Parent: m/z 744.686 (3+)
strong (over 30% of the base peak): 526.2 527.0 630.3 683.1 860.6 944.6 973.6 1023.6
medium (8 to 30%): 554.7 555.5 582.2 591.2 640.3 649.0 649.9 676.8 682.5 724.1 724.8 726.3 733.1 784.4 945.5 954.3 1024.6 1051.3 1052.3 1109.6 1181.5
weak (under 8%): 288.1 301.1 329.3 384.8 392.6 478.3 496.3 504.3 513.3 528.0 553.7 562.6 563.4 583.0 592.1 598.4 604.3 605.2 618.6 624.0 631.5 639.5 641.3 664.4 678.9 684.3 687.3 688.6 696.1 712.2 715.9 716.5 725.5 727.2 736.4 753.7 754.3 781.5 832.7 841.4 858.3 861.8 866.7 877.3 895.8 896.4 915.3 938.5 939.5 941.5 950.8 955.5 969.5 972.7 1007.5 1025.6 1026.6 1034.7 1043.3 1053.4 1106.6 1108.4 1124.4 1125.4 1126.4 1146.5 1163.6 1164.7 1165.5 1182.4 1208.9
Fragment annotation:
  687.3 y7
  784.4 y8
  841.4 y9
  954.3 y10
  526.2 y11^2
  1108.4 y12
  554.7 y12^2
  604.3 y13^2
  860.6 y18^2
  944.6 y20^2
  630.3 y20^3
  649.0 y21^3
  1023.6 y22^2
  288.1 b3
  726.3 b8
  1181.5 b13
  591.2 b13^2
  724.8 b16^2
  858.3 b19^2
  582.2 b13-H2O^2
  727.2 b8 13C
  955.5 y10 13C
  1182.4 b13 13C
Best hit: GETGPAGRP(+15.99)GEVGPP(+15.99)GPP(+15.99)GP(+15.99)AGEK
Estimated confidence: low, 60%
Other possibilities: GETGPAGRP(+15.99)GEVGPP(+15.99)GP(+15.99)P(+15.99)GPAGEK - very low, 10%; something else - very low, 30%
Localization is not certain.

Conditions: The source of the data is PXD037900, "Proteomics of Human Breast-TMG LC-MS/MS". The sample: organism: Homo sapiens; material: decellularized breast tissue extracellular matrix; method: nanoLC-MS/MS, LTQ-Orbitrap Elite. Digest: trypsin. Fragmentation: CID. Fragments were measured at unit resolution, so match them within 0.5 m/z.